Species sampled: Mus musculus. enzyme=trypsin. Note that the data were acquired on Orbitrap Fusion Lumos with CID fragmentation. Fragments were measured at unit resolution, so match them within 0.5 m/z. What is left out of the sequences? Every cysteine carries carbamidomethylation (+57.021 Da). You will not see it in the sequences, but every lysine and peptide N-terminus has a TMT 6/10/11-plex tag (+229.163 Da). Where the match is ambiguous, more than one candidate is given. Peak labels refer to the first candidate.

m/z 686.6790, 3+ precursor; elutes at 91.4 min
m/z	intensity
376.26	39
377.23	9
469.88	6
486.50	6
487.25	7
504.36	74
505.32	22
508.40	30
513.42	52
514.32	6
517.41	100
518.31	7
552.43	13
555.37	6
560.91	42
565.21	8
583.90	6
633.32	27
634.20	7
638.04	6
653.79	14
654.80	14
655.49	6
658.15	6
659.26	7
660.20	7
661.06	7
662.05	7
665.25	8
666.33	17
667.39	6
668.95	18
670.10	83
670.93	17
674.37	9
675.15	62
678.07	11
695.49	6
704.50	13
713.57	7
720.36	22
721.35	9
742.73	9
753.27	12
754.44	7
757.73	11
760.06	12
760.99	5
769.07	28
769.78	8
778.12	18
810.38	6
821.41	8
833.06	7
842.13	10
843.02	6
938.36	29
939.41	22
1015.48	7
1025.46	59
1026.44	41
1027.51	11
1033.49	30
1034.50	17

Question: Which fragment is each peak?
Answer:
mz,ion
517.41,y7++
670.10,b11++
504.36,y2
1025.46,b8
513.42,b8++
560.91,y8++
1026.44,b8 isotope
376.26,y1
508.40,y7-H2O++
1033.49,y7
938.36,b7
633.32,y3
505.32,y2 isotope
720.36,y4
939.41,b7 isotope
778.12,b13++
666.33,b4
1034.50,y7 isotope
653.79,y10++
704.50,b12-H2O++
753.27,b5
842.13,b14++
721.35,y4 isotope
821.41,y5
565.21,b3
1015.48,y7-H2O
487.25,y2-NH3
634.20,y3 isotope
754.44,b5 isotope
469.88,b7++
667.39,b4 isotope
810.38,b6

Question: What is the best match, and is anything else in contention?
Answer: FGMTSGQSPDTSEQK
Chance of being right: 99%
Not ruled out: none in contention

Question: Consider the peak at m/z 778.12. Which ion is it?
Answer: The ion b13++ accounts for m/z 778.12: the first 13 residues (FGMTSGQSPDTSE), charge 2+.

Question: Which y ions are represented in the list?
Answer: y1, y2, y3, y4, y5, y7, y8 and y10.

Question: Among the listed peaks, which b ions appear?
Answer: b3, b4, b5, b6, b7, b8, b11, b13 and b14.

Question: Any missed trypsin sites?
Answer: It has none.